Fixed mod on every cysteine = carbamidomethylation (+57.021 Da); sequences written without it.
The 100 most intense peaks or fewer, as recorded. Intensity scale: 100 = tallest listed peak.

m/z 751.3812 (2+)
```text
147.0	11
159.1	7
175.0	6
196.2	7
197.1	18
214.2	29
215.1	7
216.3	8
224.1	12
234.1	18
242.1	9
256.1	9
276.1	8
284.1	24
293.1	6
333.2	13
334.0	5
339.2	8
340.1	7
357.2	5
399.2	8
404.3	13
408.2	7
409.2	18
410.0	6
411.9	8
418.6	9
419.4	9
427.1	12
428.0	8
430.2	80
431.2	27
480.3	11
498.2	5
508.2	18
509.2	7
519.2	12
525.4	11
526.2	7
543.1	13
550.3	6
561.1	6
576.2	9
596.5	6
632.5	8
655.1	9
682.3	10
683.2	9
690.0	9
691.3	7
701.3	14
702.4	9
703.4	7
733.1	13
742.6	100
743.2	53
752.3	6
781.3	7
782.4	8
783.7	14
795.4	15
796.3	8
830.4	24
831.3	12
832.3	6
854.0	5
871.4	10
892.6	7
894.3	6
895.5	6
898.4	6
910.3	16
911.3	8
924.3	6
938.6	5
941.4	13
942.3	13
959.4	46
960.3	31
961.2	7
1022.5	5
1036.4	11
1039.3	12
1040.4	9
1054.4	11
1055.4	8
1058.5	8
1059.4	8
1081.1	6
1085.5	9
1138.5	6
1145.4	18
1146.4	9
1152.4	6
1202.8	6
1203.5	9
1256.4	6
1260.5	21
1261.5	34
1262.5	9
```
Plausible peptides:
1. QLDSVEEGTLPWK (confidence 0.99)
Mods: none
Monoisotopic mass: 1500.7460 Da
Precursor mass error: +1.2 ppm
Bonds covered: 9 of 12
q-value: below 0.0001
Species: Filifactor alocis
Residues the ladder does not order: Q1-L2, G8-L10
Fragment matches: y1+ at 147.0, y2+ at 333.2, y3+ at 430.2, y6+ at 701.3, y7+ at 830.4, y8+ at 959.4, y8++ at 480.3, y9+ at 1058.5, y10+ at 1145.4, y11+ at 1260.5, b2+ at 242.1, b3+ at 357.2, b2-H2O+ at 224.1, b3-H2O+ at 339.2, b4-NH3+ at 427.1, b6-NH3+ at 655.1, b10-H2O+ at 1054.4, b11-NH3+ at 1152.4, a2+ at 214.2, b5+ or y4+ at 543.1, b9-H2O+ or y8-H2O+ at 941.4, b9-NH3+ or y8-NH3+ at 942.3, prec-H2O++ at 742.6, prec-NH3++ at 743.2, Imm-W at 159.1, y3+ isotope at 431.2, y7+ isotope at 831.3, y8+ isotope at 960.3, y10+ isotope at 1146.4

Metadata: The sample comes from Filifactor alocis. Sample conditions: material: cells; medium: fastidious anaerobe agar; time: 3 days; extract: tryptic digest (PreOmics iST). Protein digestion was performed with trypsin. MS/MS on Orbitrap Fusion, fragmentation by HCD. The fragment scans are low resolution (about ±0.5 m/z).